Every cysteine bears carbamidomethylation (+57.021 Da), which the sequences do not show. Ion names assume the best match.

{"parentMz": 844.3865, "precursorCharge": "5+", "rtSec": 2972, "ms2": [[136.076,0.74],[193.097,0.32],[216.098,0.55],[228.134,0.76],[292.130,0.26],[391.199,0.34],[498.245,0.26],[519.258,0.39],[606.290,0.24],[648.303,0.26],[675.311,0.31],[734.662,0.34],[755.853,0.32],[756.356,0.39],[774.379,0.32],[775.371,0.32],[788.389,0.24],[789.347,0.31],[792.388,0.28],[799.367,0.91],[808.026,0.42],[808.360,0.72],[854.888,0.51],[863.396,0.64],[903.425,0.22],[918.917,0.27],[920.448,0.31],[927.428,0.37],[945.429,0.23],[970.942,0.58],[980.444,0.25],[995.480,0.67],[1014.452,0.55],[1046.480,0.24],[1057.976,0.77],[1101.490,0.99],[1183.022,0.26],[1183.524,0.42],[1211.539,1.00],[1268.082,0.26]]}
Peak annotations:
995.480,y8
498.245,y8++
648.303,y10++ +YH
755.853,y12++ +SQ
799.367,y13++ +S
863.396,y14++ +Q
927.428,y15++ +Q
970.942,y16++ +S
1014.452,y17++ +S
1057.976,y18++ +S
1101.490,y19++ +S
734.662,y19+++
1183.022,y20++ +Y
1211.539,y21++ +G
808.026,y21+++
1268.082,y22++ +L
228.134,b2 +LN
391.199,b3 +Y
519.258,b4 +Q
606.290,b5 +S
792.388,b7 +SV
920.448,b8 +Q
854.888,y14-NH3++
918.917,y15-NH3++
675.311,b6-H2O
774.379,b7-H2O
775.371,b7-NH3
903.425,b8-NH3
216.098,int(QS)
292.130,int(YQ)
136.076,imm. Y
756.356,y12++ M+1
808.360,y21+++ M+1
1183.524,y20++ M+1
Best hit: LNYQSSVQGSSQSQSTLGYSSSSQQSSQYHPSHQAHRY at M+1, fairly confident
Modifications: none
Chemical formula: C176H262N56O66
Calculated monoisotopic mass: 4215.8867 Da
Species: Homo sapiens
Order not shown by the fragments: L1-N2, S6-V7, G9-T16, S27-Q28, Y29-H30, P31-Y38

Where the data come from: The sample under study is from Homo sapiens. Fragmentation = HCD.